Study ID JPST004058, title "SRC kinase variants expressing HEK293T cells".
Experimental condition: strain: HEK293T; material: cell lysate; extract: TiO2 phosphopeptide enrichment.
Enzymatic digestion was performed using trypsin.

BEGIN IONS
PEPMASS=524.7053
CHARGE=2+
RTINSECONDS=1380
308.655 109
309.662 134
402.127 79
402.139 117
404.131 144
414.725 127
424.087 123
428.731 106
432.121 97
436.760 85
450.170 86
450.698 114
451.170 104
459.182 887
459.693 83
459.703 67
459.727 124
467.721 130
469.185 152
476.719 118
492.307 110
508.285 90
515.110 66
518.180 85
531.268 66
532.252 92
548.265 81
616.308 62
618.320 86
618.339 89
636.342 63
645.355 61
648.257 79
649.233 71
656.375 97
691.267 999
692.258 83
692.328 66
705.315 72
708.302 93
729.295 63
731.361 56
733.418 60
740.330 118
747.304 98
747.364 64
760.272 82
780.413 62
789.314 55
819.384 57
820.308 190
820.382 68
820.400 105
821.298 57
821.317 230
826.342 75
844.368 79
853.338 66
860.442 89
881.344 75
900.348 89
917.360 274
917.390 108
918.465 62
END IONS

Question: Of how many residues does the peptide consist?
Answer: Residues: 7.

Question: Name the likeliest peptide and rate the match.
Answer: MPEC(cam)Y(ph)IR (confidence 0.99)

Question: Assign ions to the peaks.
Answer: y4 691.267, y6 2+ 459.182, y6 917.360, y5 820.308, y5-NH3 2+ 402.139, y6-NH3 900.348, y6-H2O 2+ 450.170, b4 518.180

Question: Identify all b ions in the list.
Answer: b4.

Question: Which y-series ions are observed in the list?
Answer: y4, y5 and y6.

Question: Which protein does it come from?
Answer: U6 snRNA-associated Sm-like protein LSm4 (LSM4, Q9Y4Z0), residues 56 to 62.